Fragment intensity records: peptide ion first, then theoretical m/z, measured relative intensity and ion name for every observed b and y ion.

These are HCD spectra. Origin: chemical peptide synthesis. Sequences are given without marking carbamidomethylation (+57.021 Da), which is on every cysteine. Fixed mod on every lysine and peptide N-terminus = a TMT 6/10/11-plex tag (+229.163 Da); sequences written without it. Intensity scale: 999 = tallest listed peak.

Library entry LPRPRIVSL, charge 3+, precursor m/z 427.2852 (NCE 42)
132.102 <435> [y1] 219.134 <290> [y2] 298.708 <419> [b3(2+)]
343.254 <999> [b1] 347.234 <64> [b4(2+)] 425.285 <177> [b5(2+)]
440.307 <64> [b2] 469.301 <161> [y8(2+)] 481.827 <48> [b6(2+)]
531.361 <16> [b7(2+)] 587.388 <16> [y5] 684.440 <290> [y6]
693.461 <32> [b4] 937.594 <16> [y8]

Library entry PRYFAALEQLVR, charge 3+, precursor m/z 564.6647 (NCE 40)
175.119 <999> [y1] 242.166 <440> [b2(2+)] 258.169 <20> [y4(2+)]
274.187 <140> [y2] 323.697 <90> [b3(2+)] 387.271 <200> [y3]
397.232 <120> [b4(2+)] 432.750 <280> [b5(2+)] 468.269 <470> [b6(2+)]
483.324 <40> [b2] 515.330 <619> [y4] 524.811 <490> [b7(2+)]
589.332 <909> [b8(2+)] 644.373 <709> [y5] 646.387 <40> [b3]
653.361 <729> [b9(2+)] 709.903 <100> [b10(2+)] 757.457 <509> [y6]
793.456 <60> [b4] 828.494 <420> [y7] 864.493 <120> [b5]
899.531 <250> [y8] 935.530 <210> [b6] 1046.599 <110> [y9]
1048.614 <90> [b7] 1177.657 <170> [b8] 1209.663 <120> [y10]
1305.715 <30> [b9]

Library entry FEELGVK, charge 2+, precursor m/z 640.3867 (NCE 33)
376.276 <849> [y1] 377.239 <569> [b1] 475.344 <100> [y2]
506.281 <639> [b2] 532.366 <949> [y3] 635.324 <999> [b3]
645.450 <529> [y4] 748.408 <519> [b4] 774.492 <330> [y5]
805.429 <400> [b5] 903.535 <999> [y6] 904.498 <619> [b6]

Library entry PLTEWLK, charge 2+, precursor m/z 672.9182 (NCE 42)
327.223 <80> [b1] 376.276 <999> [y1] 440.307 <549> [b2]
489.360 <569> [y2] 541.355 <380> [b3] 670.397 <769> [b4]
675.439 <490> [y3] 804.482 <200> [y4] 856.477 <290> [b5]
905.529 <220> [y5] 969.561 <130> [b6] 1018.613 <60> [y6]

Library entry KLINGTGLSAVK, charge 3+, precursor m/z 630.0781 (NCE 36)
294.218 <210> [b1(2+)] 317.210 <20> [y4(2+)] 350.760 <450> [b2(2+)]
376.276 <929> [y1] 407.302 <460> [b3(2+)] 464.323 <420> [b4(2+)]
475.344 <460> [y2] 492.834 <300> [b5(2+)] 538.319 <10> [y9(2+)]
543.358 <440> [b6(2+)] 546.381 <460> [y3] 571.869 <999> [b7(2+)]
587.428 <150> [b1] 628.411 <569> [b8(2+)] 633.413 <939> [y4]
651.403 <20> [y11(2+)] 671.927 <470> [b9(2+)] 700.512 <110> [b2]
707.445 <240> [b10(2+)] 746.497 <170> [y5] 756.979 <170> [b11(2+)]
803.519 <360> [y6] 904.567 <110> [y7] 927.639 <90> [b4]
961.588 <200> [y8] 984.661 <50> [b5] 1075.631 <270> [y9]
1085.708 <40> [b6] 1142.730 <120> [b7] 1188.715 <80> [y10]
1255.814 <30> [b8] 1301.799 <60> [y11] 1342.846 <30> [b9]
1413.883 <40> [b10] 1512.951 <40> [b11]

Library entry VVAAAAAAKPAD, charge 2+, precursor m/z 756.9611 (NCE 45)
205.082 <20> [y2] 302.135 <110> [y3] 329.239 <999> [b1]
428.307 <589> [b2] 499.344 <589> [b3] 570.381 <480> [b4]
606.397 <70> [b9(2+)] 641.418 <440> [b5] 659.393 <110> [y4]
712.456 <370> [b6] 730.430 <50> [y5] 783.493 <250> [b7]
801.467 <40> [y6] 854.530 <110> [b8] 872.504 <30> [y7]
943.541 <10> [y8] 1014.578 <20> [y9]

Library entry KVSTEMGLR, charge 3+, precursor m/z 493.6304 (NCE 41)
175.119 <939> [y1] 288.203 <50> [y2] 294.218 <220> [b1(2+)]
343.752 <120> [b2(2+)] 345.224 <90> [y3] 387.268 <140> [b3(2+)]
437.792 <200> [b4(2+)] 476.265 <420> [y4] 502.313 <999> [b5(2+)]
567.833 <310> [b6(2+)] 587.428 <50> [b1] 596.344 <539> [b7(2+)]
605.308 <90> [y5] 706.355 <110> [y6] 793.387 <240> [y7]
892.456 <220> [y8] 1003.619 <60> [b5]

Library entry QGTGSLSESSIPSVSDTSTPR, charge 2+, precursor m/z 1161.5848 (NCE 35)
175.119 <100> [y1] 272.172 <260> [y2] 358.229 <450> [b1]
373.219 <50> [y3] 415.250 <190> [b2] 460.251 <70> [y4]
516.298 <180> [b3] 561.299 <959> [y5] 573.319 <130> [b4]
660.351 <280> [b5] 676.326 <90> [y6] 763.358 <170> [y7]
773.435 <280> [b6] 860.468 <190> [b7] 862.427 <60> [y8]
949.458 <60> [y9] 989.510 <280> [b8] 1046.511 <999> [y10]
1076.542 <220> [b9] 1159.595 <130> [y11] 1163.574 <480> [b10]
1246.627 <160> [y12] 1276.658 <519> [b11] 1333.659 <280> [y13]
1462.702 <120> [y14] 1549.734 <240> [y15] 1559.811 <50> [b14]
1662.818 <100> [y16] 1761.870 <140> [b16] 1806.872 <100> [y18]
1907.919 <70> [y19] 1964.941 <150> [y20]

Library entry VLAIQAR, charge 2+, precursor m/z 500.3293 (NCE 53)
175.119 <769> [y1] 244.153 <30> [y4(2+)] 246.156 <160> [y2]
329.239 <989> [b1] 374.215 <70> [y3] 442.323 <999> [b2]
487.299 <40> [y4] 513.360 <839> [b3] 558.336 <40> [y5]
626.444 <50> [b4] 671.420 <30> [y6]

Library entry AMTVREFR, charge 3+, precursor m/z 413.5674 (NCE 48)
175.119 <569> [y1] 226.119 <60> [y3(2+)] 301.207 <999> [b1]
304.169 <30> [y4(2+)] 322.187 <529> [y2] 353.703 <20> [y5(2+)]
394.736 <60> [b5(2+)] 432.248 <480> [b2] 451.230 <140> [y3]
469.747 <10> [y7(2+)] 533.295 <150> [b3] 632.364 <20> [b4]

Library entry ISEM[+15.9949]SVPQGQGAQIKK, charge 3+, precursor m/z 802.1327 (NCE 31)
343.254 <240> [b1] 367.270 <40> [y2(2+)] 376.276 <140> [y1]
423.812 <50> [y3(2+)] 430.286 <60> [b2] 487.842 <100> [y4(2+)]
523.360 <60> [y5(2+)] 551.871 <140> [y6(2+)] 559.329 <110> [b3]
615.900 <50> [y7(2+)] 644.411 <150> [y8(2+)] 706.364 <50> [b4]
733.534 <110> [y2] 756.967 <999> [y10(2+)] 793.396 <100> [b5]
806.501 <80> [y11(2+)] 846.618 <60> [y3] 850.017 <70> [y12(2+)]
892.465 <340> [b6] 923.535 <40> [y13(2+)] 974.676 <50> [y4]
988.056 <20> [y14(2+)] 1015.061 <30> [b15(2+)] 1031.572 <100> [y15(2+)]
1045.713 <20> [y5] 1102.735 <70> [y6] 1117.576 <20> [b8]
1174.598 <10> [b9] 1230.793 <10> [y7] 1287.815 <40> [y8]
1302.656 <10> [b10] 1415.873 <10> [y9] 1512.926 <100> [y10]